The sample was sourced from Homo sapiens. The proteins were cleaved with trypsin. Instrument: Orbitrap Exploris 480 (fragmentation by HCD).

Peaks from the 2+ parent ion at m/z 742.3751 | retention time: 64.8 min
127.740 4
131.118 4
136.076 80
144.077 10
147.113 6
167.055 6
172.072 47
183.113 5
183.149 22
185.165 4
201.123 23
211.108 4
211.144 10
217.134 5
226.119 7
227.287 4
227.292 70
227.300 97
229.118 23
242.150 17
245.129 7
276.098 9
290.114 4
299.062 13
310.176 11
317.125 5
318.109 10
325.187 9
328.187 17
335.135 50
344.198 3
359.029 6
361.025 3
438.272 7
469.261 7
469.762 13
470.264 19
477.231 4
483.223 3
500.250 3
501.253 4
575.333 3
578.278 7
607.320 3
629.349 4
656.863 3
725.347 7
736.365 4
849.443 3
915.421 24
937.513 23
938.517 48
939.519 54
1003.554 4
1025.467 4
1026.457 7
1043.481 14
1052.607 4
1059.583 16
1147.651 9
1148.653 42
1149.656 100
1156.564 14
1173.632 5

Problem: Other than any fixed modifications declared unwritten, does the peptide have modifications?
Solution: Yes, as follows: oxidation to kynurenine on W6.

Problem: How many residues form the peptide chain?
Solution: The peptide is 12 residues long.

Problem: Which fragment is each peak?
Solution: y1 +K (147.11) | y4 +ENS (477.23) | y5 +T (578.28) | y6 +F (725.35) | y7 +W[Trp->Kynurenin] (915.42) | y8 +Q (1043.48) | y9 +L (1156.56) | b2 +EV (229.12) | b3 +V (328.19) | y8-18 (1025.47) | y8-17 (1026.46) | b2-18 (211.11) | b3-18 (310.18) | a2 (201.12)

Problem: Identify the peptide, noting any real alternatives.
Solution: EVVLQW[Trp->Kynurenin]FTENSK (prob. 90%)

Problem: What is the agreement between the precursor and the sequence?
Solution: Theory gives m/z 742.3750; the error is then +0.1 ppm.

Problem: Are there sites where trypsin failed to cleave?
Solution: The peptide contains none.

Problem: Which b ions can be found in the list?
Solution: b2 and b3.

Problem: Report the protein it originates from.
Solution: Aminopeptidase N (ANPEP, P15144), residues 956 to 967.